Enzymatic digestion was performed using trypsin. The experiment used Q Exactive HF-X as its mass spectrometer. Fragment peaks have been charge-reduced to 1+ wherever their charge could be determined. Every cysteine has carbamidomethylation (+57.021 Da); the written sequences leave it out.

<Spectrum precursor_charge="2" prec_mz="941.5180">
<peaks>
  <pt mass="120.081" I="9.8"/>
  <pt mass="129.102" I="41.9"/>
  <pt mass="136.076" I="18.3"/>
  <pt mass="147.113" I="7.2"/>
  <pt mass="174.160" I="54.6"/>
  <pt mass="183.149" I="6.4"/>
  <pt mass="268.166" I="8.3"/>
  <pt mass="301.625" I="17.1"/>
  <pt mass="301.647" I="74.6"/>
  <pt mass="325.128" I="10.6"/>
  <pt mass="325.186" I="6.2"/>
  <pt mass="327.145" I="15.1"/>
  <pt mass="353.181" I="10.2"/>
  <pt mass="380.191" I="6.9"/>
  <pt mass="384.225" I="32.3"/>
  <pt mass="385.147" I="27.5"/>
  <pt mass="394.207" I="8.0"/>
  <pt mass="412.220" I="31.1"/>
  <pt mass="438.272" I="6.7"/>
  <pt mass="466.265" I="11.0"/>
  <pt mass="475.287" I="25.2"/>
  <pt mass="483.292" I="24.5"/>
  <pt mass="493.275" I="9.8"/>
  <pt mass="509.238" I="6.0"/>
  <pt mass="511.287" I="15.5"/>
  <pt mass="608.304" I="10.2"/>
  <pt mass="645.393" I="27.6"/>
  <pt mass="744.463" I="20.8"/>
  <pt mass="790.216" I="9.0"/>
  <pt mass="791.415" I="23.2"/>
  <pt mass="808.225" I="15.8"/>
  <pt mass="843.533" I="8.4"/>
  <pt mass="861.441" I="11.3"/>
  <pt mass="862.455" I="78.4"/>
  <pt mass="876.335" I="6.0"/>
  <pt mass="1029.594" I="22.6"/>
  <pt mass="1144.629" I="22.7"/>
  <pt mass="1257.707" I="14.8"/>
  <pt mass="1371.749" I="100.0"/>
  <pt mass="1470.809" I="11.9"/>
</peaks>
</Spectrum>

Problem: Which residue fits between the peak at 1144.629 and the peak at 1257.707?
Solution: The residue matching the gap of 113.078 is leucine or isoleucine (L/I), residue mass 113.084.

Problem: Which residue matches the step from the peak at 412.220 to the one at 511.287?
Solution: The gap equals 99.067 and corresponds to valine (V), which has a residue mass of 99.068.

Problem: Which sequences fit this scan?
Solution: SGGPLVNLDGEVVGINTLK
Reliability: 99%
Could also be: n/a

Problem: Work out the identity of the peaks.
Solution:
129.102,y1-H2O
147.113,y1
268.166,internal GPL
325.186,internal GGPL
384.225,a5
394.207,b5-H2O
412.220,b5
475.287,y4
483.292,a6
493.275,b6-H2O
511.287,b6
608.304,b7-NH3
645.393,y6
744.463,y7
843.533,y8
1029.594,y10
1144.629,y11
1257.707,y12
1371.749,y13
1470.809,y14